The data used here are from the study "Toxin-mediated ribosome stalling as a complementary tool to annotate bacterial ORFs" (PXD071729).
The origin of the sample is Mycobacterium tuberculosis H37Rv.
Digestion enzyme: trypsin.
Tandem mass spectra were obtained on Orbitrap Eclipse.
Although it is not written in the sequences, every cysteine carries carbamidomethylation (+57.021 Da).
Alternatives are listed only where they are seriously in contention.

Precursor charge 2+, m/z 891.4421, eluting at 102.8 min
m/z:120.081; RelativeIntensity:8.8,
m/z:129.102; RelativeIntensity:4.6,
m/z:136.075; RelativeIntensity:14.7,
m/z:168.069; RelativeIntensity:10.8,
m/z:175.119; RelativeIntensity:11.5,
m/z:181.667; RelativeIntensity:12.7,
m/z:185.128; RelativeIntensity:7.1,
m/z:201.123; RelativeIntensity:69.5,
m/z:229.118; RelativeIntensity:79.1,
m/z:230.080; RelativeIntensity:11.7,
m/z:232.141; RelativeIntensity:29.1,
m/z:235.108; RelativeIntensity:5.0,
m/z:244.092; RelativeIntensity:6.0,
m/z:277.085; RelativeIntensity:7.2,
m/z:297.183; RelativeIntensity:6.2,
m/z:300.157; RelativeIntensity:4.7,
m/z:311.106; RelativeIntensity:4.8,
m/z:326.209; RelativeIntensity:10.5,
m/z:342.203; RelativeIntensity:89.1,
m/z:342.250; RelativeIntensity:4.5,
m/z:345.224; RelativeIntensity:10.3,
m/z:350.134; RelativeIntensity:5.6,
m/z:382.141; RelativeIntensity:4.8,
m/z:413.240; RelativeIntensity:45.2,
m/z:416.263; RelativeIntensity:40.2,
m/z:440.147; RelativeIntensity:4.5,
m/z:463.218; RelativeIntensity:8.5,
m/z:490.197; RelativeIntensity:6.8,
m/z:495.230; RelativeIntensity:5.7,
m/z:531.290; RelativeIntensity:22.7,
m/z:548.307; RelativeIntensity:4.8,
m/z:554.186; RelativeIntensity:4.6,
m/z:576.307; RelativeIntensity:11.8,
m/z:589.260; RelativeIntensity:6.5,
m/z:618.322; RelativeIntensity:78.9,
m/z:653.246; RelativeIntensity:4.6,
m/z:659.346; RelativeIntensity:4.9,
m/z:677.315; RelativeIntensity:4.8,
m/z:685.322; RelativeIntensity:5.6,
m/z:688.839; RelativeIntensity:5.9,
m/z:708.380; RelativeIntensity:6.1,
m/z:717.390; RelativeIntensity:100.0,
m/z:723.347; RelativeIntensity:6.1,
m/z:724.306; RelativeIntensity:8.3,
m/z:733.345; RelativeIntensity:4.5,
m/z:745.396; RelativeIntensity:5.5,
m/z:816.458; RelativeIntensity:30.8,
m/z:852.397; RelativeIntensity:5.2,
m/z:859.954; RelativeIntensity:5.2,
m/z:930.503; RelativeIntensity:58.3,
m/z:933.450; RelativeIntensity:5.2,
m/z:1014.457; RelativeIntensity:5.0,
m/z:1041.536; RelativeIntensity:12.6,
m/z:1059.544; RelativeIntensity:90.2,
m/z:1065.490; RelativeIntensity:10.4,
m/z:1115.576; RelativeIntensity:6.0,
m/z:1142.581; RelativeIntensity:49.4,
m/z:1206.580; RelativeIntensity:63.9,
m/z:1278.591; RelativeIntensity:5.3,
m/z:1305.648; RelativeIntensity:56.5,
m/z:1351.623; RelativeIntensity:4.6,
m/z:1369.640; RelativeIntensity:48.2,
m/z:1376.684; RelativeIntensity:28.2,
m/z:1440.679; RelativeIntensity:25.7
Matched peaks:
y1 175.119
y2 232.141
y3 345.224
y4 416.263
y5 531.290
y6 618.322
y7 717.390
y8 816.458
y9 930.503
y10 1059.544
y11 1206.580
y12 1369.640
y12++ 685.322
y13 1440.679
b2 229.118
b3 342.203
b4 413.240
b5 576.307
b9 1065.490
y10-H2O 1041.536
y11-CH4SO 1142.581
y12-CH4SO 1305.648
y12-H2O 1351.623
y13-CH4SO 1376.684
b6-CH4SO 659.346
a2 201.123
a5 548.307
int(LA) 185.128
int(AY) 235.108
int(EN) 244.092
int(M[+15.9949]E) 277.085
int(DAL) 300.157
int(YM[+15.9949]) 311.106
int(AYM[+15.9949]) 382.141
int(YM[+15.9949]E) 440.147
int(M[+15.9949]ENV) 490.197
int(LAYM[+15.9949]) 495.230
Y immonium 136.075
Peptide call: DLLAYM[+15.9949]ENVVSDALGR (99%)
Elemental formula: C76H124N20O27S
Calculated mass: 1780.8666 Da
Mass error: +1.7 ppm
Matched intensity: 87%
Bonds covered: 14 of 15
From protein: HTH-type transcriptional regulator MmpR5 (mmpR5, I6Y8F7)
Position in protein: 141-156
Precursor neutral mass: 1780.870 Da